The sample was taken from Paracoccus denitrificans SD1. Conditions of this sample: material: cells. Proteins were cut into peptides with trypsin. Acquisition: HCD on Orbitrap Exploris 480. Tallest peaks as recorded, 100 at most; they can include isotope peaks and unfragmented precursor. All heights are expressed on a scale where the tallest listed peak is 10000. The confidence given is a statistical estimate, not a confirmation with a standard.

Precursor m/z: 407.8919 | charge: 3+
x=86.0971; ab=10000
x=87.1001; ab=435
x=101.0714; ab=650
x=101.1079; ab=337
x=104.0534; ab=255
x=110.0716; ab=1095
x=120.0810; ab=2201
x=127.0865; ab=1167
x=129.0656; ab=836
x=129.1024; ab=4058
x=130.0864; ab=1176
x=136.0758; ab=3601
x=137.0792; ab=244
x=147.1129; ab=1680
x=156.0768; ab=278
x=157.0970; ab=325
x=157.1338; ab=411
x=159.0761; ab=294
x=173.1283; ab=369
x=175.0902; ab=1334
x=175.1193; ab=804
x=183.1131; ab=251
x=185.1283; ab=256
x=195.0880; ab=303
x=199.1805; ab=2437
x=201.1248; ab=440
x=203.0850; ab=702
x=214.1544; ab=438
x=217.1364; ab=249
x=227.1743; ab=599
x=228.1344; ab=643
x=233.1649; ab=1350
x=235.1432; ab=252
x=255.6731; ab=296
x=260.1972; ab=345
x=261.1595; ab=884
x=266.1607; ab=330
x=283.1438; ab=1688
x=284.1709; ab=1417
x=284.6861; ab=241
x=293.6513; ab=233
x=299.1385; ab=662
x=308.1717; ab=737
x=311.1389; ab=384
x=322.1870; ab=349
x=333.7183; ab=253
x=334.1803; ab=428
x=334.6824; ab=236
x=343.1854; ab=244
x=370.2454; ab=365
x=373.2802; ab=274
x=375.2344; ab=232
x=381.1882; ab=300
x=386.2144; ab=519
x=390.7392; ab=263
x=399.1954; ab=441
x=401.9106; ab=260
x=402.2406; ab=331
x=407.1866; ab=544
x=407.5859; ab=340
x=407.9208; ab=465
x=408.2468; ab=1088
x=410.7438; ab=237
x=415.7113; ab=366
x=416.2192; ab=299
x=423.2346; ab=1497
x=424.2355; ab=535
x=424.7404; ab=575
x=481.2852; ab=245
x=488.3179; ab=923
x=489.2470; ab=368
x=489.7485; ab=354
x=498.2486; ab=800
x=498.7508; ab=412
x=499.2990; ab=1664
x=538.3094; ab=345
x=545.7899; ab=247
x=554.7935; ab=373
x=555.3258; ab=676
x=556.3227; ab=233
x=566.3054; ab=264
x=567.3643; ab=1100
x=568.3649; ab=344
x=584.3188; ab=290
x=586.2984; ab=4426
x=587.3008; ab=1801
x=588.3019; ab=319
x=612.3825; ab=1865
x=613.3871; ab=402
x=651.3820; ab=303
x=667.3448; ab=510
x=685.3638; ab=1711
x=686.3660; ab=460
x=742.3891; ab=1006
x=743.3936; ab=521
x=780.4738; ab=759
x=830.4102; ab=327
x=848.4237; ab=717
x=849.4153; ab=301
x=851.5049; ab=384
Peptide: ILFYTGKN[Deamidated]HK
Estimated confidence: 99%
Mods: deamidation on N8
Calculated mass: 1220.6554 Da
Share of listed intensity explained: 52%
Organism: Paracoccus denitrificans
Measured neutral mass: 1220.654 Da
Annotation: 86.0971 [immonium L/I], 129.1024 [y1-H2O], 136.0758 [immonium Y], 199.1805 [a2], 120.0810 [immonium F], 685.3638 [y6], 283.1438 [FY-CO internal], 147.1129 [y1], 284.1709 [y2], 233.1649 [LF-CO internal], 130.0864 [y1-NH3], 110.0716 [immonium H], 261.1595 [LF internal], 498.2486 [y8++], 848.4237 [y7], 227.1743 [b2], 667.3448 [y6-H2O], 686.3660 [y6 isotope], 399.1954 [y3], 87.1001 [immonium L/I isotope], 334.1803 [y6-H2O++], 498.7508 [y8++ isotope], 311.1389 [FY internal], 554.7935 [y9++], 489.2470 [y8-H2O++], 415.7113 [y7-H2O++], 489.7485 [y8-H2O++ isotope], 101.1079 [immonium K], 266.1607 [y2-H2O], 830.4102 [y7-H2O], 381.1882 [y3-H2O], 159.0761 [TG internal], 584.3188 [y5], 545.7899 [y9-H2O++], 137.0792 [immonium Y isotope], 343.1854 [y6++], 334.6824 [y6-H2O++ isotope]